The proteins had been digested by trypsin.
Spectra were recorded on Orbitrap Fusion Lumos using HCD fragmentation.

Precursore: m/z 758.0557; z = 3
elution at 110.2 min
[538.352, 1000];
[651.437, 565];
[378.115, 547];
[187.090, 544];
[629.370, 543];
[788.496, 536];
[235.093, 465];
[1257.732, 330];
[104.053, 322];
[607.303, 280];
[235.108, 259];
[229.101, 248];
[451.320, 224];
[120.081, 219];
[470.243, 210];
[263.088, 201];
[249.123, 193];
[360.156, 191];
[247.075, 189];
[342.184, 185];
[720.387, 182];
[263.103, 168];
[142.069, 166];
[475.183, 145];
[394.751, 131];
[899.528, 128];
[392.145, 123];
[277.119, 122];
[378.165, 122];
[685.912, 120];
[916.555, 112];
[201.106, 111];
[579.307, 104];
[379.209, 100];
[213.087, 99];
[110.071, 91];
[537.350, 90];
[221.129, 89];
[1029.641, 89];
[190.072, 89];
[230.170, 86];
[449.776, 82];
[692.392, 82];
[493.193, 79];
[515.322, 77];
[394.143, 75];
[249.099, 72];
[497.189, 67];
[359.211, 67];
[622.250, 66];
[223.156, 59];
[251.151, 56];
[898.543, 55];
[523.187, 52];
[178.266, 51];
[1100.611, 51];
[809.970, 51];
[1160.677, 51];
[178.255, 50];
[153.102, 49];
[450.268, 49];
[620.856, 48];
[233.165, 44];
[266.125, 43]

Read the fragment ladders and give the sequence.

Converting the precursor at m/z 758.0557 (3+) to neutral mass gives 2271.145 Da.

From a start of water plus a proton (19.018), the y ions read from the C-terminal end:
y1 451.320: +432.302 = K(+304.21)
y2 538.352: +87.032 = S
y3 651.437: +113.085 = L/I
y4 788.496: +137.059 = H
y5 916.555: +128.059 = Q
y6 1029.641: +113.086 = L/I
y7 1160.677: +131.036 = M
y8 1257.732: +97.055 = P
What remains between the final y ion and the whole peptide (MH+)? 1014.42 = an open gap

b ions read from the N-terminal end; the starting point is a proton (1.007):
b2 263.088: +262.081 = perhaps D + F, or D + M(+15.99), or M + M (order unknown)
b3 378.115: +115.027 = D

Across the two ladders, b 378.115 to the complement of y 1257.732: 637.31 = an open gap

Combined: <gap 262.081>D<gap 637.31>PMLQHLSK(tmtpro). These steps give only the mass of each gap. L stands for leucine or isoleucine, which have the same mass.

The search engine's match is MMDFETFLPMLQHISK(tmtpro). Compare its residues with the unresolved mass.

262.081: MM, 262.081 by calculation
637.31: FETFL, 637.311 by calculation
The peptide's calculated mass is 2271.143 Da.

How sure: 99%
Fragment annotation: 104.05 [imm. M]; 110.07 [imm. H]; 120.08 [imm. F]; 201.11 [internal PM-CO]; 221.13 [internal TF-CO]; 223.16 [internal HI-CO]; 229.10 [internal PM]; 235.09 [a(2)]; 235.11 [internal DF-CO]; 247.08 [internal MD]; 249.12 [internal TF]; 251.15 [internal HI]; 263.09 [b(2)]; 263.10 [internal DF]; 266.13 [internal QH]; 277.12 [internal FE]; 342.18 [internal LPM]; 360.16 [internal FET-H2O]; 378.12 [b(3)]; 378.17 [internal FET]; 379.21 [internal LQH]; 392.15 [internal DFE]; 394.14 [internal MDF]; 394.75 [y(4)^2]; 449.78 [y(5)-H2O^2]; 450.27 [y(5)-NH3^2]; 451.32 [y(1)]; 470.24 [internal PMLQ]; 493.19 [internal DFET]; 515.32 [y(6)^2]; 523.19 [internal MDFE]; 538.35 [y(2)]; 607.30 [internal PMLQH]; 620.86 [y(8)-NH3^2]; 629.37 [y(8)^2]; 651.44 [y(3)]; 685.91 [y(9)^2]; 720.39 [internal PMLQHI]; 788.50 [y(4)]; 809.97 [y(11)^2]; 898.54 [y(5)-H2O]; 899.53 [y(5)-NH3]; 916.56 [y(5)]; 1029.64 [y(6)]; 1160.68 [y(7)]; 1257.73 [y(8)]